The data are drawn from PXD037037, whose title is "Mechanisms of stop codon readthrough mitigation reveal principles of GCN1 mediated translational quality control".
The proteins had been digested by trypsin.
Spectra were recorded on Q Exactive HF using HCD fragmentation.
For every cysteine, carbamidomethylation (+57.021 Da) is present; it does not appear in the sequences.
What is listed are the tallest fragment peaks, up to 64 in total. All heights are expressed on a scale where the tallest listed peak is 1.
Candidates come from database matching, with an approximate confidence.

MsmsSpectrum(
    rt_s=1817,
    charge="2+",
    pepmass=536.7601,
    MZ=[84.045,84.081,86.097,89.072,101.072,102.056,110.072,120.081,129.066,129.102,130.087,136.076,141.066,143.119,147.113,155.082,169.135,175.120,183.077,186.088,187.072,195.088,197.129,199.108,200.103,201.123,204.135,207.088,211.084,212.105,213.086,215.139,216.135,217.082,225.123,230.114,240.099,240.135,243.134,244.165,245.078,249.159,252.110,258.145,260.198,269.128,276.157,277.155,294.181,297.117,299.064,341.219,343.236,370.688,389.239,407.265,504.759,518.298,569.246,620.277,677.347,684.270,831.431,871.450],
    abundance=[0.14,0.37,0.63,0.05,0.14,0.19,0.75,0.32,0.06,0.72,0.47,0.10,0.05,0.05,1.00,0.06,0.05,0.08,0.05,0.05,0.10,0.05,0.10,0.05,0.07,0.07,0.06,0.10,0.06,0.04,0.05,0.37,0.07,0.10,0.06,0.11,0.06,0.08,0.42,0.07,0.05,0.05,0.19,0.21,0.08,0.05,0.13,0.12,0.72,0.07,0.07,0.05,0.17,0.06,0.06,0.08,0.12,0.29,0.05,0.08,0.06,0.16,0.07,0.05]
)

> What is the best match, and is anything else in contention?
#1 HNM(+15.99)GIDIEK - firm

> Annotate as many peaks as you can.
* 84.05 = Imm-E-H2O
* 84.08 = Imm-K-NH3
* 86.10 = Imm-L/I
* 102.06 = Imm-E
* 110.07 = Imm-H
* 129.10 = y1-H2O
* 130.09 = y1-NH3
* 147.11 = y1
* 252.11 = b2
* 258.15 = y2-H2O
* 276.16 = y2
* 389.24 = y3
* 504.76 = prec-CH4SO^2
* 569.25 = b5
* 620.28 = b6-CH4SO
* 684.27 = b6
* 871.45 = y8-CH4SO